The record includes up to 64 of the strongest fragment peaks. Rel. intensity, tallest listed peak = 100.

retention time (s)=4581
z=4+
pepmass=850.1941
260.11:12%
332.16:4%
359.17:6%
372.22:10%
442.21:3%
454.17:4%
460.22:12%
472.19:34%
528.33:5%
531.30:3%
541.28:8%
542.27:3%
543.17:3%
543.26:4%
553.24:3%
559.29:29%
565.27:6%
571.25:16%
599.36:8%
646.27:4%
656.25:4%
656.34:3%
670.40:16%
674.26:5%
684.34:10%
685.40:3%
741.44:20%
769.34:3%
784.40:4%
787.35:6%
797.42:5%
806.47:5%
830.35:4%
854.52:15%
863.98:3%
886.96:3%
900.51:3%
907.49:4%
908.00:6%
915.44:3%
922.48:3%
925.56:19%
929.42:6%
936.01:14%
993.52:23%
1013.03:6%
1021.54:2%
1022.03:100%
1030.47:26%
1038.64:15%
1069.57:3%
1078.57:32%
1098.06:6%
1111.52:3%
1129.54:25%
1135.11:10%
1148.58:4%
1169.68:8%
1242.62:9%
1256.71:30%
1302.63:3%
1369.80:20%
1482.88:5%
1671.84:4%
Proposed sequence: TVMQVPAGMDVLLGN(+0.98)GSDEIISMLALAAARPGAK
Assignment confidence: 99%
Molecular formula: C146H249N39O47S3
Calculated mass: 3396.7455 Da
Mass error: +0.5 ppm
Explained intensity: 86%
Backbone bonds with an ion: 27 of 33
Protein: Histidinol-phosphate aminotransferase (hisC, Q0K688)
Precursor neutral mass: 3396.747 Da
Stretches of unproven order: T1-M3, A7-G8, P31-K34
What each peak is: 260.11 (int(MQ)), 332.16 (b3), 359.17 (int(VMQ)), 372.22 (y4), 442.21 (b4-H2O), 460.22 (b4), 472.19 (int(PAGMD)), 528.33 (y5), 531.30 (a5), 541.28 (b5-H2O), 542.27 (b5-NH3), 559.29 (b5), 571.25 (int(PAGMDV)), 599.36 (y6), 656.34 (b6), 670.40 (y7), 685.40 (y14²⁺), 741.44 (y8), 784.40 (b8), 806.47 (y16²⁺), 854.52 (y9), 863.98 (y17²⁺), 907.49 (y18²⁺), 908.00 (y18²⁺+i), 915.44 (b9), 925.56 (y10), 936.01 (y19²⁺), 993.52 (y20²⁺), 1013.03 (y21-H2O²⁺), 1022.03 (y21²⁺), 1030.47 (b10), 1038.64 (y11), 1069.57 (y22-H2O²⁺), 1078.57 (y22²⁺), 1111.52 (b11-H2O), 1129.54 (b11), 1135.11 (y23²⁺), 1169.68 (y12), 1242.62 (b12), 1256.71 (y13), 1369.80 (y14), 1482.88 (y15)

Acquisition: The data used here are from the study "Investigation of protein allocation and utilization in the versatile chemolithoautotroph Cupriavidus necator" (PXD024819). The sample was prepared from Cupriavidus necator H16. Experimental condition: strain: H16 (DSM 428); genome: GCA_000009285.2; material: whole cells; setting: chemostat steady state; medium: minimal medium, ammonium limitation (fructose carbon source); dilution rate: 0.20 per hour. Digestion was done with trypsin. Fragmentation was carried out by HCD, with Q Exactive HF as the instrument.